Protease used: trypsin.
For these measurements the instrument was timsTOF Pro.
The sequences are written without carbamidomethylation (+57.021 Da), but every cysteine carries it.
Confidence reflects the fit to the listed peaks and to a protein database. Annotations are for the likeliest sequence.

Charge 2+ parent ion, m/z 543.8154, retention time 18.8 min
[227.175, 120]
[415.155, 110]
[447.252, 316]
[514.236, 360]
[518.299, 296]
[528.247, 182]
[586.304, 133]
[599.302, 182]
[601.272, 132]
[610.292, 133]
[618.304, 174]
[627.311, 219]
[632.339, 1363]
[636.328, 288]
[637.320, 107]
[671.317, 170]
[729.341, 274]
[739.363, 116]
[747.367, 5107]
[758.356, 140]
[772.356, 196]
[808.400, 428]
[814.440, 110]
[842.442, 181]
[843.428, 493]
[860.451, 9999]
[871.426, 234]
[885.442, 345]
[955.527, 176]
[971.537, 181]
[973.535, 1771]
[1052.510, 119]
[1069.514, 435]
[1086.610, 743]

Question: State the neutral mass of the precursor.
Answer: 1085.616 Da. Working: subtract the proton mass 1.00728 from the m/z, then multiply by 2.

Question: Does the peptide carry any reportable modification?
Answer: Negative.

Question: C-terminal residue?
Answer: Lysine, K.

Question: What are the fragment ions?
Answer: {"518.299": "y5+", "632.339": "y6+ +N", "747.367": "y7+ +D", "860.451": "y8+ +I", "973.535": "y9+ +L", "227.175": "b2+ +LL", "842.442": "y8-H2O+", "843.428": "y8-NH3+", "955.527": "y9-H2O+"}

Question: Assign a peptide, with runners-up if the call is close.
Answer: LLIDNANVSK
Chance of being right: 0.99

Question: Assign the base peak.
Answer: The peak at m/z 860.451 is y8+: the last 8 residues (IDNANVSK), charge 1+.